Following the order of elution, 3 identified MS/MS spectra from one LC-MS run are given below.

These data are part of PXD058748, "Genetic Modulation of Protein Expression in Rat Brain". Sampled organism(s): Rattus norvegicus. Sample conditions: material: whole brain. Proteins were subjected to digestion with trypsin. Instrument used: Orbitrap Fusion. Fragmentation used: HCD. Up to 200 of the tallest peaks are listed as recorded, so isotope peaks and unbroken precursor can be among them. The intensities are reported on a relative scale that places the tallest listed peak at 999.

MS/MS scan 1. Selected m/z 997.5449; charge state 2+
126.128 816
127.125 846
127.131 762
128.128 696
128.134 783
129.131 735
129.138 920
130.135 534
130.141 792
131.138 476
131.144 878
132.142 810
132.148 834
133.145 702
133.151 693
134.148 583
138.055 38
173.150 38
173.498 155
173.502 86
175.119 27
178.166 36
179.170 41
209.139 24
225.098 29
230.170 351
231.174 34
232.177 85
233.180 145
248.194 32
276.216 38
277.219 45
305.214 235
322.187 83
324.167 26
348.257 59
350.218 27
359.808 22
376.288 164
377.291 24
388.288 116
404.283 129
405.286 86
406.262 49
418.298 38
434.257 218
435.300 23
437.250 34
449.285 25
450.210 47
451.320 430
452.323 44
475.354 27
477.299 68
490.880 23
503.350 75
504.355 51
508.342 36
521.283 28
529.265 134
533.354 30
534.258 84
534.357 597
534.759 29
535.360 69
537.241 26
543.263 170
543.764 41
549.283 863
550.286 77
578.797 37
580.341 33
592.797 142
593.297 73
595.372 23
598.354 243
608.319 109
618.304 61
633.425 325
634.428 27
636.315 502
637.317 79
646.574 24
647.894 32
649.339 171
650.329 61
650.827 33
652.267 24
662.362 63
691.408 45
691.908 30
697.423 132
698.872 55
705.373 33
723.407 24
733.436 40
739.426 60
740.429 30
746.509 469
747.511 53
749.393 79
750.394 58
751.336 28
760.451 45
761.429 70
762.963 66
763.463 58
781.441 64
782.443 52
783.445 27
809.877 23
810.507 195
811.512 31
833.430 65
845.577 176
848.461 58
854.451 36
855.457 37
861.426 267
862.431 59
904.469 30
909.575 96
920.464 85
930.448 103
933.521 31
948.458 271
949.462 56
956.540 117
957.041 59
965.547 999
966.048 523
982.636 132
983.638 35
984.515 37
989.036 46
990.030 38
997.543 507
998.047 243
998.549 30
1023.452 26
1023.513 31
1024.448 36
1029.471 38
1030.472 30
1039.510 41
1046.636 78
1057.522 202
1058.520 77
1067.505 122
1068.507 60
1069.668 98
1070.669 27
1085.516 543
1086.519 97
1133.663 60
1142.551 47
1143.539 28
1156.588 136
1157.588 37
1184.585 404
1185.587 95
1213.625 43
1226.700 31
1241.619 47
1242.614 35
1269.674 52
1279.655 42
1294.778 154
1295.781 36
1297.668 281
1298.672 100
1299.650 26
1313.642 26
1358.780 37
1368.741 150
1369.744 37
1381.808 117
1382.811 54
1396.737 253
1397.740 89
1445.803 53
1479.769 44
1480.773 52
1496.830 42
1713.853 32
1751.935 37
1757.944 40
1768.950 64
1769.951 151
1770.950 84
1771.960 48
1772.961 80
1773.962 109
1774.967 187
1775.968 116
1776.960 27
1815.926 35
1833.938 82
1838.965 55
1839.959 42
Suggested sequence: [TMTpro]-EDSPQSHVLVM[Oxidation]K[TMTpro]
How sure: 0.99
Next best: none
PTMs: a TMTpro tag on the N-terminus, oxidation on M11 and a TMTpro tag on K12
Observed mass: 1993.075 Da
Matched peaks: 126.128 reporter; 127.125 reporter; 127.131 reporter; 128.128 reporter; 128.134 reporter; 129.131 reporter; 129.138 reporter; 130.135 reporter; 130.141 reporter; 131.138 reporter; 131.144 reporter; 132.142 reporter; 132.148 reporter; 133.145 reporter; 133.151 reporter; 134.148 reporter; 225.098 internal SH; 305.214 whole tag; 324.167 internal SHV; 350.218 internal HVL; 406.262 a1; 434.257 b1; 437.250 internal SHVL; 449.285 internal HVLV; 450.210 internal PQSH; 451.320 y1; 452.323 y1 13C; 521.283 a2; 534.258 b7-18^2+; 534.357 y2-64; 534.759 b7-18^2+ 13C; 535.360 y2-64 13C; 543.263 b7^2+; 543.764 b7^2+ 13C; 549.283 b2; 550.286 b2 13C; 580.341 y2-18; 592.797 b8^2+; 593.297 b8^2+ 13C; 598.354 y2; 608.319 a3; 618.304 b3-18; 633.425 y3-64; 634.428 y3-64 13C; 636.315 b3; 637.317 b3 13C; 649.339 b9^2+; 662.362 internal PQSHVL; 691.408 y10-64^2+; 691.908 y10-64^2+ 13C; 697.423 y3; 698.872 b10^2+; 723.407 y10^2+; 746.509 y4-64; 747.511 y4-64 13C; 810.507 y4; 811.512 y4 13C; 833.430 a5; 845.577 y5-64; 861.426 b5; 862.431 b5 13C; 909.575 y5; 920.464 a6; 930.448 b6-18; 948.458 b6; 949.462 b6 13C; 965.547 precursor-64^2+; 966.048 precursor-64^2+ 13C; 982.636 y6-64; 983.638 y6-64 13C; 989.036 precursor-17^2+; 997.543 precursor^2+; 998.047 precursor^2+ 13C; 998.549 precursor^2+ 13C2; 1046.636 y6; 1057.522 a7; 1058.520 a7 13C; 1067.505 b7-18; 1068.507 b7-18 13C; 1069.668 y7-64; 1070.669 y7-64 13C; 1085.516 b7; 1086.519 b7 13C; 1133.663 y7; 1156.588 a8; 1157.588 a8 13C; 1184.585 b8; 1185.587 b8 13C; 1269.674 a9; 1279.655 b9-18; 1294.778 y9-64; 1295.781 y9-64 13C; 1297.668 b9; 1298.672 b9 13C; 1358.780 y9; 1368.741 a10; 1369.744 a10 13C; 1381.808 y10-64; 1382.811 y10-64 13C; 1396.737 b10; 1397.740 b10 13C; 1445.803 y10; 1479.769 b11-64; 1480.773 b11-64 13C; 1496.830 y11-64
Another precursor seems to contribute: [TMTpro]-VVYDTQGADGSSGK[TMTpro] [z=2] - 503.350 b2; 508.342 y2; 595.372 y3; 739.426 y5; 781.441 b4; 854.451 y6

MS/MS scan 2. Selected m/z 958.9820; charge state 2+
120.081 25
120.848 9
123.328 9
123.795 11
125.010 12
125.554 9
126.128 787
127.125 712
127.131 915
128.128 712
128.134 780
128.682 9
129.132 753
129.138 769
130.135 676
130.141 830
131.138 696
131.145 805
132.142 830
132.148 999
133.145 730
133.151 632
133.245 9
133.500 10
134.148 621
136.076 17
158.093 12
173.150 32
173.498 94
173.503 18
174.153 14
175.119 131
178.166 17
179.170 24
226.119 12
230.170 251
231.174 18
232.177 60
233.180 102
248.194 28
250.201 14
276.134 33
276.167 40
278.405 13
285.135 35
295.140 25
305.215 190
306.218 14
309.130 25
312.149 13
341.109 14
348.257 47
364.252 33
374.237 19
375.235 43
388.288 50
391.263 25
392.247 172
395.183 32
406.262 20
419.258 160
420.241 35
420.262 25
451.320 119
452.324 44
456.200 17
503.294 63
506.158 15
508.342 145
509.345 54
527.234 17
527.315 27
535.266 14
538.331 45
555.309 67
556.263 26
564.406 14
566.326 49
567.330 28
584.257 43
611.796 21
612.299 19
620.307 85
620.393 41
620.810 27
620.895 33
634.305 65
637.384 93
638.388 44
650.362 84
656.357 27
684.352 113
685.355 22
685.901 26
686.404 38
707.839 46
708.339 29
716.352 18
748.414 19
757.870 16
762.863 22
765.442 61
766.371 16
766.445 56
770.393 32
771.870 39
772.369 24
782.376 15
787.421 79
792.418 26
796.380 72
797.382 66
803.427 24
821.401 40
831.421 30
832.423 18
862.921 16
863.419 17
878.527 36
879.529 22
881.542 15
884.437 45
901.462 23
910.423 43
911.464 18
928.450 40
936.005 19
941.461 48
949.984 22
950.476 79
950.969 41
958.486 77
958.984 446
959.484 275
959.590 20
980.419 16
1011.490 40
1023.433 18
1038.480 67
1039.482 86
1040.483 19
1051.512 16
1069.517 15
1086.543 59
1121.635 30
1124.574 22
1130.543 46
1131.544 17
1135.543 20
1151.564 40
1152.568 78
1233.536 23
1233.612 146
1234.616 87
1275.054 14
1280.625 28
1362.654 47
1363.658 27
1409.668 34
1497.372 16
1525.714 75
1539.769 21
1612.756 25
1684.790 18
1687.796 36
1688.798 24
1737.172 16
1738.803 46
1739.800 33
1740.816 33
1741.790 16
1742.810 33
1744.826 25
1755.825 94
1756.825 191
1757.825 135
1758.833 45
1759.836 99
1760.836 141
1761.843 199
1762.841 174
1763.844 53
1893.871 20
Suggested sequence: [TMTpro]-SYEFQGNHFQVTR
How sure: 0.99
Next best: none
PTMs: a TMTpro tag on the N-terminus
Observed mass: 1915.949 Da
Matched peaks: 120.081 F immonium; 126.128 reporter; 127.125 reporter; 127.131 reporter; 128.128 reporter; 128.134 reporter; 129.132 reporter; 129.138 reporter; 130.135 reporter; 130.141 reporter; 131.138 reporter; 131.145 reporter; 132.142 reporter; 132.148 reporter; 133.145 reporter; 133.151 reporter; 134.148 reporter; 136.076 Y immonium; 158.093 y1-17; 175.119 y1; 276.167 y2; 305.215 whole tag; 306.218 whole tag 13C; 309.130 internal GNH; 364.252 a1; 375.235 y3; 392.247 b1; 456.200 internal GNHF; 503.294 y4; 527.234 internal NHFQ; 527.315 a2; 535.266 y9-17^2+; 555.309 b2; 634.305 b8^2+; 650.362 y5; 656.357 a3; 684.352 b3; 685.355 b3 13C; 707.839 b9^2+; 708.339 b9^2+ 13C; 762.863 b10-18^2+; 770.393 y6-17; 771.870 b10^2+; 772.369 b10^2+ 13C; 787.421 y6; 803.427 a4; 821.401 b11^2+; 831.421 b4; 832.423 b4 13C; 862.921 b12-18^2+; 863.419 b12-18^2+ 13C; 884.437 y7-17; 901.462 y7; 941.461 b5-18; 949.984 precursor-18^2+; 950.476 precursor-17^2+; 950.969 precursor-17^2+ 13C; 958.984 precursor^2+; 959.484 precursor^2+ 13C; 1069.517 y9-17; 1086.543 y9; 1130.543 b7; 1131.544 b7 13C; 1233.612 y10; 1234.616 y10 13C; 1362.654 y11; 1363.658 y11 13C; 1525.714 y12

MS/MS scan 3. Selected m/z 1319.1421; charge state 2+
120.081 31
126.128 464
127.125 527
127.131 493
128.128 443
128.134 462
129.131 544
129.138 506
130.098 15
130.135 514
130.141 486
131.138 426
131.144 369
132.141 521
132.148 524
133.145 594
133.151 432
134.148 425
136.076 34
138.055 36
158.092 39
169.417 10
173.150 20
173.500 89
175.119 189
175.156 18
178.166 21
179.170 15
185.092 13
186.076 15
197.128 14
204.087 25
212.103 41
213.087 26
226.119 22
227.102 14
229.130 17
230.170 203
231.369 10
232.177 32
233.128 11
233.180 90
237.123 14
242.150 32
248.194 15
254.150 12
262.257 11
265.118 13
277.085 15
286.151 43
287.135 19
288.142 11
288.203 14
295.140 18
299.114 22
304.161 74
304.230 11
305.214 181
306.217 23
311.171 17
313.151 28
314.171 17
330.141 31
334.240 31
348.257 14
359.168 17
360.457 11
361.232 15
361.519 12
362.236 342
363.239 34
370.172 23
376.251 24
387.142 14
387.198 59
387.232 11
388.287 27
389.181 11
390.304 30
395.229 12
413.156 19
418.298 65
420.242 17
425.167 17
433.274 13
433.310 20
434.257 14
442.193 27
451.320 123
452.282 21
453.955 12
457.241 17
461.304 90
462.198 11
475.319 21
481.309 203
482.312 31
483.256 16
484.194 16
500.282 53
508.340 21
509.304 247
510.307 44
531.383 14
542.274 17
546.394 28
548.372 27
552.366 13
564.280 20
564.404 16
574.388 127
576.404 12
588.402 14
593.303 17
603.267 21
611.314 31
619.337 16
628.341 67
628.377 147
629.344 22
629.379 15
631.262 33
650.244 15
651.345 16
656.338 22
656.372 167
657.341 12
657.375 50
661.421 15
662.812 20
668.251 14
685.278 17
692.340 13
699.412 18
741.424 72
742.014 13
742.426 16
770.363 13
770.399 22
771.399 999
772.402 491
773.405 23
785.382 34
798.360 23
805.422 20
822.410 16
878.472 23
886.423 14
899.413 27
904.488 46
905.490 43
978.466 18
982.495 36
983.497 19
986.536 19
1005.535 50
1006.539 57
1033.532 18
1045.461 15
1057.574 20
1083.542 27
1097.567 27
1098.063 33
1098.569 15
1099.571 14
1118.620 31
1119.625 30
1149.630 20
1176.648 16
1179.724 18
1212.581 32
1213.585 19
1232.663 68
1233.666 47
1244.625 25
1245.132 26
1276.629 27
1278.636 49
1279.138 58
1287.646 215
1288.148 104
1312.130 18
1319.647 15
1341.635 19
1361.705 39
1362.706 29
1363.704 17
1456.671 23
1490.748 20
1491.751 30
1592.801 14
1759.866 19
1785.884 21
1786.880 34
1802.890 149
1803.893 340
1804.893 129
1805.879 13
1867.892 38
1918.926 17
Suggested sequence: [TMTpro]-GFFDPNTEENLTYLQLM[Oxidation]ER
How sure: 0.99
Next best: none
PTMs: a TMTpro tag on the N-terminus and oxidation on M17
Observed mass: 2636.270 Da
Matched peaks: 120.081 F immonium; 126.128 reporter; 127.125 reporter; 127.131 reporter; 128.128 reporter; 128.134 reporter; 129.131 reporter; 129.138 reporter; 130.135 reporter; 130.141 reporter; 131.138 reporter; 131.144 reporter; 132.141 reporter; 132.148 reporter; 133.145 reporter; 133.151 reporter; 134.148 reporter; 136.076 Y immonium; 158.092 y1-17; 175.119 y1; 185.092 internal DP-28; 212.103 internal PN; 213.087 internal DP; 237.123 internal TY-28; 242.150 internal LQ; 265.118 internal TY; 277.085 internal M[Oxidation]E; 286.151 y2-18; 287.135 y2-17; 295.140 internal PNT-18; 304.161 y2; 305.214 whole tag; 306.217 whole tag 13C; 313.151 internal PNT; 334.240 a1; 362.236 b1; 363.239 b1 13C; 387.198 y3-64; 442.193 internal PNTE; 481.309 a2; 482.312 a2 13C; 500.282 y4-64; 509.304 b2; 510.307 b2 13C; 564.280 y4; 628.341 y5-64; 628.377 a3; 629.344 y5-64 13C; 629.379 a3 13C; 656.372 b3; 657.375 b3 13C; 685.278 internal PNTEEN; 692.340 y5; 741.424 y6-64; 742.426 y6-64 13C; 771.399 b4; 772.402 b4 13C; 773.405 b4 13C2; 805.422 y6; 904.488 y7-64; 905.490 y7-64 13C; 982.495 b6; 983.497 b6 13C; 1005.535 y8-64; 1006.539 y8-64 13C; 1083.542 b7; 1118.620 y9-64; 1119.625 y9-64 13C; 1212.581 b8; 1213.585 b8 13C; 1232.663 y10-64; 1233.666 y10-64 13C; 1341.635 b9; 1361.705 y11-64; 1362.706 y11-64 13C; 1363.704 y11-64 13C2; 1490.748 y12-64; 1491.751 y12-64 13C; 1802.890 y15-64